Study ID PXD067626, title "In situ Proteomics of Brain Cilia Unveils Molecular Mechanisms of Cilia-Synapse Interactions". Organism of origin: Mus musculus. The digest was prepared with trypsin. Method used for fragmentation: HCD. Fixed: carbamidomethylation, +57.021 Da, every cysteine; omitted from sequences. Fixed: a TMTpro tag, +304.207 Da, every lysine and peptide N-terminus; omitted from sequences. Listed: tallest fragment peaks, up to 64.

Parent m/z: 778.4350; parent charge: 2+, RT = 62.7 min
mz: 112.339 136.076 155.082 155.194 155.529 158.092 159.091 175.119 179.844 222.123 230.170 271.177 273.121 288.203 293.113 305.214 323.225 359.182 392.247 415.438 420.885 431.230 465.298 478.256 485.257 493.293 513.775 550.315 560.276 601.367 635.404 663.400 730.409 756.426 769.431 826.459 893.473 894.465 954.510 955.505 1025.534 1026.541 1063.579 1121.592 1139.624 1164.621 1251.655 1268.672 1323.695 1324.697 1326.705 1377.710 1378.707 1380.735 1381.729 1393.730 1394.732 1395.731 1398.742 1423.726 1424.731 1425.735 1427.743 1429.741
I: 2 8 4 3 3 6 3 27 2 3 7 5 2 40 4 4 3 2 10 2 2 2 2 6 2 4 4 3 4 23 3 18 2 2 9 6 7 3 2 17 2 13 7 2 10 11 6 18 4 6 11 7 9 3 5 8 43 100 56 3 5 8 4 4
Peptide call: STGIYEALELR
Certainty: 0.99
Calculated mass: 1554.8578 Da
Share of listed intensity explained: 43%
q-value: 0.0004
Fragment ions: Y immonium 136.076, y1-NH3 158.092, y1 175.119, y2-NH3 271.177, y2 288.203, int(YE) 293.113, intact tag 305.214, b1 392.247, a2 465.298, b2 493.293, b3 550.315, y5 601.367, a4 635.404, b4 663.400, y6 730.409, precursor-H2O^2 769.431, b5 826.459, y7 893.473, b6 955.505, b7 1026.541, y9 1063.579, b8 1139.624, y10 1164.621, b9 1268.672